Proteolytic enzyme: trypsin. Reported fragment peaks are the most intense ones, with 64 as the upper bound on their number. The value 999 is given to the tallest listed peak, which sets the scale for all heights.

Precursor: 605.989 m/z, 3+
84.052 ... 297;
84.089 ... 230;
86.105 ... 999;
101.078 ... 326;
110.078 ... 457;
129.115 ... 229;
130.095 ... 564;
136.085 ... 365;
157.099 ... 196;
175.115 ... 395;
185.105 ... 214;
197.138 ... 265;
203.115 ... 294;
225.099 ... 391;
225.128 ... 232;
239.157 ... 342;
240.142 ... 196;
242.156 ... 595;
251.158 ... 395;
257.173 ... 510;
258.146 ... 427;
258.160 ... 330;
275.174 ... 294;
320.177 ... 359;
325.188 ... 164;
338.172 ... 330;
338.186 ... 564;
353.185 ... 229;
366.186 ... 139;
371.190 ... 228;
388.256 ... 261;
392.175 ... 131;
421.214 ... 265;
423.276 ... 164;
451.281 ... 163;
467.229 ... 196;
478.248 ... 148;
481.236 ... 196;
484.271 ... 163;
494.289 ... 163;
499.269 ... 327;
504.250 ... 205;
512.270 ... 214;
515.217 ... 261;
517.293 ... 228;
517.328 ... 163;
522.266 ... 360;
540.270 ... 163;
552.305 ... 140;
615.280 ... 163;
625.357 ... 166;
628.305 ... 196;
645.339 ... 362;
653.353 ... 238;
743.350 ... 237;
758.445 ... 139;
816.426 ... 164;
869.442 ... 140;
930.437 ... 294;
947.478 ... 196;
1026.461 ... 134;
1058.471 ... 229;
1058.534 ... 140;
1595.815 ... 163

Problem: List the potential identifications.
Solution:
* TTLSHLYNQLQEIQK: near certain, 99%

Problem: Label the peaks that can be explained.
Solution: 258.146 = y2-NH3 | 275.174 = y2 | 338.186 = LSH internal | 353.185 = LQE-H2O internal | 371.190 = LQE internal | 388.256 = y3 | 484.271 = LQEI internal | 499.269 = y4-H2O | 517.293 = y4 | 522.266 = b5-H2O | 540.270 = b5 | 625.357 = a6 | 645.339 = y5 | 653.353 = b6 | 758.445 = y6 | 816.426 = b7 | 869.442 = y7-NH3 | 930.437 = b8 | 1058.534 = b9 | 1595.815 = y13-H2O

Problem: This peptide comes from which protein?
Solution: Helix-turn-helix domain-containing protein (B0X56_05010, A0A0B2EQD5, Helicobacter pylori), residues 82 to 96; number of other genes with the same peptide: 13.

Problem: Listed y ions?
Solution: y2, y3, y4, y5 and y6.

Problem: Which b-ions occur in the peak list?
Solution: b5, b6, b7, b8 and b9.